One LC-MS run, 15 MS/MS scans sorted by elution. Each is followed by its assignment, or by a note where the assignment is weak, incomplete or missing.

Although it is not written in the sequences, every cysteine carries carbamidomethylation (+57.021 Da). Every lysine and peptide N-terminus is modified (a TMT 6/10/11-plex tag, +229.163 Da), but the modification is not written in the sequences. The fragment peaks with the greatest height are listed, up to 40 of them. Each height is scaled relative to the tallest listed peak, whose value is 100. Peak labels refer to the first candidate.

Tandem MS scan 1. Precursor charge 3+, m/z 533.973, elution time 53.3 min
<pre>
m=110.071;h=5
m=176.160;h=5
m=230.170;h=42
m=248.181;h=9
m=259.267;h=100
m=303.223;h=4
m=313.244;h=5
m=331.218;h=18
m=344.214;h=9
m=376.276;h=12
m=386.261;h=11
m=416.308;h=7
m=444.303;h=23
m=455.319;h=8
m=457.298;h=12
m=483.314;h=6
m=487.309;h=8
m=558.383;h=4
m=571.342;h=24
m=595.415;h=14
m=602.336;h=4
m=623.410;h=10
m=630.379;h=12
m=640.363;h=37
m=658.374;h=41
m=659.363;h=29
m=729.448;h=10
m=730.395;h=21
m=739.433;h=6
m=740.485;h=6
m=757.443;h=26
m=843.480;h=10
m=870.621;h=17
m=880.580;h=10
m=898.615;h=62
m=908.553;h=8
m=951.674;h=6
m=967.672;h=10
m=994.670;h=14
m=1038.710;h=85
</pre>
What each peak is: 376.276 is y1 +K, 602.336 is y3 +N[-17.0265]E, 659.363 is y4 +G, 730.395 is y5 +A, 843.480 is y6 +L, 344.214 is b1 +N, 457.298 is b2 +L, 571.342 is b3 +N, 658.374 is b4 +S, 757.443 is b5 +V, 487.309 is y2-H2O, 640.363 is b4-H2O, 739.433 is b5-H2O, 630.379 is a4, 729.448 is a5, 230.170 is cleaved tag
Candidates: {"NLNSVLAGN[-17.0265]EK": 0.75}

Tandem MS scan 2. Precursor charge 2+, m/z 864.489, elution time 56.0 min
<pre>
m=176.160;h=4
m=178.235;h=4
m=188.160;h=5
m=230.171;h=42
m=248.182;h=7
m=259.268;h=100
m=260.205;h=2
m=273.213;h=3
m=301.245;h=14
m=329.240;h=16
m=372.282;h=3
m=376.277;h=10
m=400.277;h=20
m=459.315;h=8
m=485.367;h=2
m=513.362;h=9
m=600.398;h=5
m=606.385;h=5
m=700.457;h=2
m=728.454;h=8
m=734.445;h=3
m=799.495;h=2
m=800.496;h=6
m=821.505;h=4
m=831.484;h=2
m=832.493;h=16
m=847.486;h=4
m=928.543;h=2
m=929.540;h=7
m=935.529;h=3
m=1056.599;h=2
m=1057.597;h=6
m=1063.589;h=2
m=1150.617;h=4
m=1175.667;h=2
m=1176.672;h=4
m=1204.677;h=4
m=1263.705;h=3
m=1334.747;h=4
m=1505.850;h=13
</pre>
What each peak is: 376.277 is y1 +K, 329.240 is b1 +V, 400.277 is b2 +A, 513.362 is b3 +L, 600.398 is b4 +S, 728.454 is b5 +Q, 799.495 is b6 +A, 928.543 is b7 +E, 1056.599 is b8 +Q, 459.315 is y2-CH4SO, 606.385 is y3-CH4SO, 734.445 is y4-CH4SO, 301.245 is a1, 372.282 is a2, 485.367 is a3, 700.457 is a5, 831.484 is parent-CH4SO++, 230.171 is cleaved tag, 800.496 is b6 isotope, 929.540 is b7 isotope, 1057.597 is b8 isotope
Candidates: {"VALSQAEQFM[+15.9949]K via the M+2 peak": 0.99}

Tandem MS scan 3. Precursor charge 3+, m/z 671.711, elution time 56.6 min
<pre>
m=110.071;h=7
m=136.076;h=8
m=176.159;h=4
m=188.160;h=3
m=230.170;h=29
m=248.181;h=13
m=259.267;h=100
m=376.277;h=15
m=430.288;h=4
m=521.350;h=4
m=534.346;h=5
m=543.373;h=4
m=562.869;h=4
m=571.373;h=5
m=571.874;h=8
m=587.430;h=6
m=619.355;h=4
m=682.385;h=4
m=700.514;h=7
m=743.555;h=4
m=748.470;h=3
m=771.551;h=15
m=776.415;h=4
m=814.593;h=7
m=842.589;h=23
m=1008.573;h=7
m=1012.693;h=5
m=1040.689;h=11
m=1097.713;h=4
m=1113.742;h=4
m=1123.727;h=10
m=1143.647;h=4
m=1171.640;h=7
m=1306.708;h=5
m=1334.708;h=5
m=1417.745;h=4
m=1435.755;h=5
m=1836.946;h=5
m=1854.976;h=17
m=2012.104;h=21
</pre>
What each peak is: 376.277 is y1 +K, 619.355 is y3 +QD, 776.415 is b5, 1334.708 is y9-NH3, 2012.104 is parent, 136.076 is imm Y, 230.170 is cleaved tag
Candidates: {"NFLGDRLNYAQDK via the M+1 peak": 0.40, "NVSVM[+15.9949]SERGRLYK": 0.05}
More than one sequence is compatible with the scan.

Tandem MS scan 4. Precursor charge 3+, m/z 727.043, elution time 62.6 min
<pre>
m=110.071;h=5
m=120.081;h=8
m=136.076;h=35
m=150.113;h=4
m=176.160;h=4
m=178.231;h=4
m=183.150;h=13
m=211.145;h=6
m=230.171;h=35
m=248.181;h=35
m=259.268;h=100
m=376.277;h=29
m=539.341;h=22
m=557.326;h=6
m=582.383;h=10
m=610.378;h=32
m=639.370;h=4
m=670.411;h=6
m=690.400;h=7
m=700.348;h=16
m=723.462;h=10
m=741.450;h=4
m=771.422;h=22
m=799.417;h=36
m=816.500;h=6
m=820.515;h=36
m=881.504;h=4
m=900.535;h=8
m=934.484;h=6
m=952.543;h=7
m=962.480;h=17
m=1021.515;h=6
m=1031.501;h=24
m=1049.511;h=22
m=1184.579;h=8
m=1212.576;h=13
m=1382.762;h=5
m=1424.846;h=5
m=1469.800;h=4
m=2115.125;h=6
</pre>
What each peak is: 376.277 is y1 +K, 539.341 is y2 +Y, 610.378 is y3 +A, 723.462 is y4 +L, 820.515 is y5 +P, 700.348 is b5, 799.417 is b6 +V, 962.480 is b7 +Y, 1049.511 is b8 +S, 1212.576 is b9 +Y, 1031.501 is b8-H2O, 771.422 is a6, 934.484 is a7, 1021.515 is a8, 1184.579 is a9, 183.150 is int PL-CO, 211.145 is int PL, 136.076 is imm Y, 230.171 is cleaved tag
Candidates: {"QN[-17.0265]TSGVYSYM[+15.9949]PLAYK": 0.40, "Q[-17.0265]NTSGVYSYM[+15.9949]PLAYK": 0.35}
The site of the modification is ambiguous.

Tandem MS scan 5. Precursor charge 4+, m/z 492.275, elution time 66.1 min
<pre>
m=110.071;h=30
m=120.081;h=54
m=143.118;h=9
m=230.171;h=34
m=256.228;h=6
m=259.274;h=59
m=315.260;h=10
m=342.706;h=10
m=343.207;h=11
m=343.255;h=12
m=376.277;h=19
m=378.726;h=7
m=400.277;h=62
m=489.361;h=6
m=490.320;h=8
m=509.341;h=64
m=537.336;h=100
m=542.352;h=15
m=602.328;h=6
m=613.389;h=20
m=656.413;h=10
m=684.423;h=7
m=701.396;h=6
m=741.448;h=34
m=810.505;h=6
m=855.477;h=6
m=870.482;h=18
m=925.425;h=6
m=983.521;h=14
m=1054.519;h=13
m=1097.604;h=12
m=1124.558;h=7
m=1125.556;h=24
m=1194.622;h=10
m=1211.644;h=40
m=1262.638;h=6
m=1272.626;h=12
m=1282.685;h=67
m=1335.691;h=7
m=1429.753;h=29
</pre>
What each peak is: 376.277 is y1 +K, 490.320 is y2 +N, 1097.604 is y7, 1211.644 is y8 +N, 1282.685 is y9 +A, 1429.753 is y10 +F, 343.255 is b1 +I, 400.277 is b2 +G, 537.336 is b3 +H, 342.706 is b4++ +F, 1262.638 is b9, 1194.622 is y8-NH3, 315.260 is a1, 509.341 is a3, 110.071 is imm H, 120.081 is imm F, 230.171 is cleaved tag
Candidates: {"IGHFANIEETLNK + a sodium ion in place of a proton (+21.982 Da) (site open)": 0.90}

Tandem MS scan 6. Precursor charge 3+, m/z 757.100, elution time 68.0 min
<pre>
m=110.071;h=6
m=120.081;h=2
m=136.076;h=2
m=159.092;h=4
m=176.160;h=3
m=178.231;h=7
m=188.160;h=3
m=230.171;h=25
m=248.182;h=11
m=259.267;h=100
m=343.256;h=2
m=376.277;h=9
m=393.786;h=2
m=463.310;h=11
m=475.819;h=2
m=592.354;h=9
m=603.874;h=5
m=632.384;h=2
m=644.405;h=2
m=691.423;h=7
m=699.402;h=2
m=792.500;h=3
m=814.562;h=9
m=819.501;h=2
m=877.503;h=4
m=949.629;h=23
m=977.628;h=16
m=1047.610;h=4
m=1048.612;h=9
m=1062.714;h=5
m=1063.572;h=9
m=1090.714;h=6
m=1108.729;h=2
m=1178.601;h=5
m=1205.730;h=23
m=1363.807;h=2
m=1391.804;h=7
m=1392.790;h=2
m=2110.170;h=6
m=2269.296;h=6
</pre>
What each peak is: 376.277 is y1 +K, 463.310 is y2 +S, 592.354 is y3 +E, 691.423 is y4 +V, 877.503 is y5 +W, 1063.572 is y7 +GE, 1178.601 is y8 +N[+0.9840], 343.256 is b1 +L, 814.562 is b3 +KN, 977.628 is b4 +Y, 1090.714 is b5 +I, 1205.730 is b6 +N[+0.9840], 1391.804 is b8 +GE, 949.629 is a4, 1062.714 is a5, 1363.807 is a8, 136.076 is imm Y, 159.092 is imm W, 230.171 is cleaved tag
Candidates: {"LKNYIN[+0.9840]GEWVESK via the M+1 peak": 0.90}

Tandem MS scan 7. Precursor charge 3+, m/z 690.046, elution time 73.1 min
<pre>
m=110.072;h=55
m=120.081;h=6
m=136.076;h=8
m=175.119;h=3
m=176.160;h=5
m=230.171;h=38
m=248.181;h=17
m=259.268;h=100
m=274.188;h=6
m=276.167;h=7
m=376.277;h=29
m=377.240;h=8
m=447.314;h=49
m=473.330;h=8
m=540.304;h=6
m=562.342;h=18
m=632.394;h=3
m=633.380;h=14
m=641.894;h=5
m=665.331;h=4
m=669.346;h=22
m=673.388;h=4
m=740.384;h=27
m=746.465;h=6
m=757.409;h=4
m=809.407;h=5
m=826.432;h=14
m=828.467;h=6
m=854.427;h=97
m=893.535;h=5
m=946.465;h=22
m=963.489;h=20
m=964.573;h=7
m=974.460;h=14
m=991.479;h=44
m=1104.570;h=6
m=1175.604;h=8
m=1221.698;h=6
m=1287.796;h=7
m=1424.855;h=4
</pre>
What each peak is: 376.277 is y1 +K, 447.314 is y2 +A, 562.342 is y3 +N[+0.9840], 633.380 is y4 +A, 746.465 is y5 +L, 893.535 is y6 +F, 964.573 is y7 +A, 377.240 is b1 +F, 540.304 is b2 +Y, 669.346 is b3 +E, 740.384 is b4 +A, 854.427 is b5 +N, 991.479 is b6 +H, 1104.570 is b7 +I, 1175.604 is b8 +A, 974.460 is b6-NH3, 826.432 is a5, 963.489 is a6, 110.072 is imm H, 120.081 is imm F, 136.076 is imm Y, 230.171 is cleaved tag
Candidates: {"FYEANHIAFLAN[+0.9840]AK": 0.99}

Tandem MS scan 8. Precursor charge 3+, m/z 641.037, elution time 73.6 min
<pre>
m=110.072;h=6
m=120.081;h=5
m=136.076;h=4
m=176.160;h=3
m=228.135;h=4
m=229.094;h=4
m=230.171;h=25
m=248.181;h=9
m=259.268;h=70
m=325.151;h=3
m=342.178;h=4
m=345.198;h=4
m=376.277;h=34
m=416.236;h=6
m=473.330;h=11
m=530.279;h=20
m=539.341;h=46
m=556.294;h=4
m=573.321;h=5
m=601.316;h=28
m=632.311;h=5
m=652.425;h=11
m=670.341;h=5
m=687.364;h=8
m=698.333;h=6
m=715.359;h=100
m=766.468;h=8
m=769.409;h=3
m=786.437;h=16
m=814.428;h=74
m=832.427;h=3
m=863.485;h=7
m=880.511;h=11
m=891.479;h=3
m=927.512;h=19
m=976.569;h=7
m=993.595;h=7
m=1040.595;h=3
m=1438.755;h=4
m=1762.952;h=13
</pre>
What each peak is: 376.277 is y1 +K, 539.341 is y2 +Y, 652.425 is y3 +L, 766.468 is y4 +N, 880.511 is y5 +N, 993.595 is y6 +L, 345.198 is b1 +D, 416.236 is b2 +A, 530.279 is b3 +N, 601.316 is b4 +A, 715.359 is b5 +N, 814.428 is b6 +V, 927.512 is b7 +I, 1040.595 is b8 +L, 863.485 is y5-NH3, 976.569 is y6-NH3, 698.333 is b5-NH3, 573.321 is a4, 687.364 is a5, 786.437 is a6, 228.135 is int LN, 229.094 is int NN, 342.178 is int LNN, 136.076 is imm Y, 230.171 is cleaved tag
Candidates: {"DANANVILNNLYK via the M+1 peak": 0.99}

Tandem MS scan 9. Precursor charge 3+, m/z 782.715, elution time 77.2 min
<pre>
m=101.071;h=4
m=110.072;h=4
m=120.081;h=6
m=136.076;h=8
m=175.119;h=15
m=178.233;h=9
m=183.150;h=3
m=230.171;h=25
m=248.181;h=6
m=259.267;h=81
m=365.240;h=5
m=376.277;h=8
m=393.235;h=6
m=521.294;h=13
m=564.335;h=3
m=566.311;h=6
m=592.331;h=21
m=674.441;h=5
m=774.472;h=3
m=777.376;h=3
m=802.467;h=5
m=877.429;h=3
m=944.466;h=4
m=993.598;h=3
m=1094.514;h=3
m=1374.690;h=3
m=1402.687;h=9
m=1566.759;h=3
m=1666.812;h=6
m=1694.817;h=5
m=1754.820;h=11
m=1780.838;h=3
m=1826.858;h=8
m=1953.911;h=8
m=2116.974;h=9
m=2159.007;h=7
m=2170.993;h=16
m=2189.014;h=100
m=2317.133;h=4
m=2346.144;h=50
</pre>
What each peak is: 175.119 is y1 +R, 566.311 is y4 +PFF, 944.466 is y7 +YQS, 1754.820 is y14, 1953.911 is y16 +QA, 393.235 is b1 +Y, 521.294 is b2 +Q, 592.331 is b3 +A, 802.467 is b5 +PI, 1402.687 is b10, 1780.838 is b13 +YQS, 365.240 is a1, 564.335 is a3, 774.472 is a5, 1374.690 is a10, 2346.144 is parent, 101.071 is imm Q, 120.081 is imm F, 136.076 is imm Y, 230.171 is cleaved tag
Candidates: {"YQAPIQYSAEYQSPFFR + a sodium ion in place of a proton (+21.982 Da) (site open)": 0.40}

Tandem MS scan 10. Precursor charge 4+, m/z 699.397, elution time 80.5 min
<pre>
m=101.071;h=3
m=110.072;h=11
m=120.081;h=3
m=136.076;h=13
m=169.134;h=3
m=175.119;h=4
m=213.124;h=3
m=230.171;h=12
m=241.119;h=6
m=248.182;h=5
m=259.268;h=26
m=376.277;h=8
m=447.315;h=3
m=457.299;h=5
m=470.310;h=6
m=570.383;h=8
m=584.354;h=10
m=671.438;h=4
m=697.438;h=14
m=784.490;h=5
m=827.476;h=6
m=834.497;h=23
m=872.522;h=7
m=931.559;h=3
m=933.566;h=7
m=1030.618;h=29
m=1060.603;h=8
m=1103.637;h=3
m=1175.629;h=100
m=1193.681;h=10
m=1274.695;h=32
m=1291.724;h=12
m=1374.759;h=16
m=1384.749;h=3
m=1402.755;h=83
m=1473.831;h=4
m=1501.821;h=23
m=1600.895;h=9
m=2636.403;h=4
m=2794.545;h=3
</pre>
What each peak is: 175.119 is y1 +R, 470.310 is y4 +PVV, 584.354 is y5 +N, 697.438 is y6 +L, 834.497 is y7 +H, 933.566 is y8 +V, 1030.618 is y9 +P, 1193.681 is y10 +Y, 784.490 is b5, 931.559 is b6 +F, 1060.603 is b7 +E, 1175.629 is b8 +D, 1274.695 is b9 +V, 1402.755 is b10 +Q, 1501.821 is b11 +V, 1600.895 is b12 +V, 1384.749 is b10-H2O, 1374.759 is a10, 1473.831 is a11, 101.071 is imm Q, 110.072 is imm H, 120.081 is imm F, 136.076 is imm Y, 230.171 is cleaved tag
Candidates: {"RIVGEFEDVQVVYPVHLNPVVR via the M+1 peak": 0.99}

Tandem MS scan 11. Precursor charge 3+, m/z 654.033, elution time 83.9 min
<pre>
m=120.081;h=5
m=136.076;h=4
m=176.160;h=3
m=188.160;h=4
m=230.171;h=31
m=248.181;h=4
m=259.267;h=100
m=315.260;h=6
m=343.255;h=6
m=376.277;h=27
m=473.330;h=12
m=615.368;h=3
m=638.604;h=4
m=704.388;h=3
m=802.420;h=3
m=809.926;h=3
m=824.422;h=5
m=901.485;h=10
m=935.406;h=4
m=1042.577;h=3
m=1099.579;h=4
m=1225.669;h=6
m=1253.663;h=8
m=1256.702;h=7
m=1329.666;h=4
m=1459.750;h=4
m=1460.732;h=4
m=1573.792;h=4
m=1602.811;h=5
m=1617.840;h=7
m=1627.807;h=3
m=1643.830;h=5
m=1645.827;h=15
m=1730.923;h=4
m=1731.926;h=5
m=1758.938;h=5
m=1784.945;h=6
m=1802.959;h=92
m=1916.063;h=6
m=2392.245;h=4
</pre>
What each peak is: 376.277 is y1 +K, 473.330 is y2 +P, 1042.577 is y7, 1256.702 is y9 +TL, 1617.840 is y12 +MTE, 343.255 is b1 +L, 704.388 is b4 +MTE, 1253.663 is b9, 315.260 is a1, 1225.669 is a9, 136.076 is imm Y, 230.171 is cleaved tag
Candidates: {"LMTETLALEYAPK plus a sodium ion in place of a proton (+21.982 Da), site not determined": 0.90}

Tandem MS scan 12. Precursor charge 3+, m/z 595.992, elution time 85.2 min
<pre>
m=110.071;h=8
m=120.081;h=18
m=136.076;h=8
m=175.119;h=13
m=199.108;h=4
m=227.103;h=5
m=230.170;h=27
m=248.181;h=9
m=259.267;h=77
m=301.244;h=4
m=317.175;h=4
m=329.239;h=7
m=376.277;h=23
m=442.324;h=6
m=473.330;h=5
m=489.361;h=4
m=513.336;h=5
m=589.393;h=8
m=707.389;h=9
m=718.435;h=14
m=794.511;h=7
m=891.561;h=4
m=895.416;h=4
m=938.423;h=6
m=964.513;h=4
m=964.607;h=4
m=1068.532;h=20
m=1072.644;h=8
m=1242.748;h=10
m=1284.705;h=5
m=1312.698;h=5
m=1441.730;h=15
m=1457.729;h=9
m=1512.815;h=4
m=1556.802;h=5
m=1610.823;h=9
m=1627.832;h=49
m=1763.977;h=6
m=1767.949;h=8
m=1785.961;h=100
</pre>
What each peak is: 175.119 is y1 +R, 1068.532 is y10, 1457.729 is y13 +LFE, 329.239 is b1 +V, 442.324 is b2 +L, 589.393 is b3 +F, 718.435 is b4 +E, 1312.698 is b10, 1441.730 is b11 +E, 938.423 is y9-NH3, 301.244 is a1, 1284.705 is a10, 1785.961 is parent, 120.081 is imm F, 230.170 is cleaved tag
Candidates: {"VLFEISGVSEEVAR plus a sodium ion in place of a proton (+21.982 Da), site not determined": 0.90}

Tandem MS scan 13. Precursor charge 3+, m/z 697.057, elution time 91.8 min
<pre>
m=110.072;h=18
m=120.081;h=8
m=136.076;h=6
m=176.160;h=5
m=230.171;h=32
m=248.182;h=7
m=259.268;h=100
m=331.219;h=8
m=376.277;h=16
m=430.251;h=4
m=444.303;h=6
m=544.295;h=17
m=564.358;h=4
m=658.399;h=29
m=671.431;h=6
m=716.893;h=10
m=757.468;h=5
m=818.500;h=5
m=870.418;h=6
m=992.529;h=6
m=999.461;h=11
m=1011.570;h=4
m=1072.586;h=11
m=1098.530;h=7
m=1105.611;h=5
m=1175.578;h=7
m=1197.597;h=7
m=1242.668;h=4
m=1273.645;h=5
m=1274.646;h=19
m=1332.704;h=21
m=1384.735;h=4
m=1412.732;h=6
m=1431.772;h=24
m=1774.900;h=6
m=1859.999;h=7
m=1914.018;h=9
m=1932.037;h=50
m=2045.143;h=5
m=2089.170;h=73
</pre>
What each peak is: 376.277 is y1 +K, 564.358 is y3 +ST, 1072.586 is y7, 1332.704 is y9 +PY, 1431.772 is y10 +V, 331.219 is b1 +T, 444.303 is b2 +L, 658.399 is b4 +VD, 757.468 is b5 +V, 1412.732 is b10, 1384.735 is a10, 2089.170 is parent, 120.081 is imm F, 136.076 is imm Y, 230.171 is cleaved tag
Candidates: {"TLVDVPYPFEISTK, carrying a sodium ion in place of a proton (+21.982 Da) at an undetermined site": 0.90}

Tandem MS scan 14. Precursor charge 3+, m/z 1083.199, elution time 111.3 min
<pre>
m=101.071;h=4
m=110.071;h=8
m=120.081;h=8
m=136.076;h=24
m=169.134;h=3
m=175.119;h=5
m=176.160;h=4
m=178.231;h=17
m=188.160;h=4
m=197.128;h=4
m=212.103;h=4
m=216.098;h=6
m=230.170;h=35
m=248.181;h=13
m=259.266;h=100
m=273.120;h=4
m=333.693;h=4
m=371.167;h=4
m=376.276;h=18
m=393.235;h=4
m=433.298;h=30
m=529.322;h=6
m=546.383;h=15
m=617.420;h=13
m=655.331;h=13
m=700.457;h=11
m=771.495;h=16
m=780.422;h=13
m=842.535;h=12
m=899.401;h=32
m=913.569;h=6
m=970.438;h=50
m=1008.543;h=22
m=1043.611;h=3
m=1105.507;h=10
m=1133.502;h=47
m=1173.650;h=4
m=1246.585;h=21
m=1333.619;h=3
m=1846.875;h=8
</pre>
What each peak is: 376.276 is y1 +K, 433.298 is y2 +G, 546.383 is y3 +L, 617.420 is y4 +A, 393.235 is b1 +Y, 655.331 is b3 +FD, 899.401 is b5 +ED, 970.438 is b6 +A, 1133.502 is b7 +Y, 1246.585 is b8 +L, 1333.619 is b9 +S, 1846.875 is b14, 1173.650 is y10-CH4SO, 1105.507 is a7, 216.098 is int SQ, 273.120 is int QSG, 101.071 is imm Q, 120.081 is imm F, 136.076 is imm Y, 230.170 is cleaved tag
Candidates: {"YFDEDAYLSQSGQLYM[+15.9949]EAAAMALGK via the M+1 peak": 0.65, "YFDEDAYLSQSGQLYMEAAAM[+15.9949]ALGK via the M+1 peak": 0.35}
The site of the modification is ambiguous.

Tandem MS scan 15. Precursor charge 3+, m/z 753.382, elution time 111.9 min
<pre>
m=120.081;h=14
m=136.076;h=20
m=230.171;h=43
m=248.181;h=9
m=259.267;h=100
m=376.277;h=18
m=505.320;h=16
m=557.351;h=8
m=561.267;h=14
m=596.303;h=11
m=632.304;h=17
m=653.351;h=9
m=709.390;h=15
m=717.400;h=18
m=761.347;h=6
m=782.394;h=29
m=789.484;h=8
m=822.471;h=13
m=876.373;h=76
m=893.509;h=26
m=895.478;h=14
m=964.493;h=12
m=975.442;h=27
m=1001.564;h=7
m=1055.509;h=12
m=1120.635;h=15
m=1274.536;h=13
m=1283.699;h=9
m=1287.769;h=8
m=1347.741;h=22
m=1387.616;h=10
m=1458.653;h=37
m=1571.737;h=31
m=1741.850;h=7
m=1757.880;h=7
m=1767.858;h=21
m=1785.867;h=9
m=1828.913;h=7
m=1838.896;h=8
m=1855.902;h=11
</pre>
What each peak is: -
Candidates: no reliable match

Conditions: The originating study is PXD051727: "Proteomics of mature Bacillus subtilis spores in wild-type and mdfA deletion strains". The sample material stems from Bacillus subtilis PY79. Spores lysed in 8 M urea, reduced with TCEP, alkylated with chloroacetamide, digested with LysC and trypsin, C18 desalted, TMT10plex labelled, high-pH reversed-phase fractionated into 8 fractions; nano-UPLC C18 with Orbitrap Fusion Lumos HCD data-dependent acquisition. Recorded for this sample: strain: PY79; material: mature spores; extract: high pH reversed-phase peptide fraction; fraction: 5. The sample was digested using trypsin.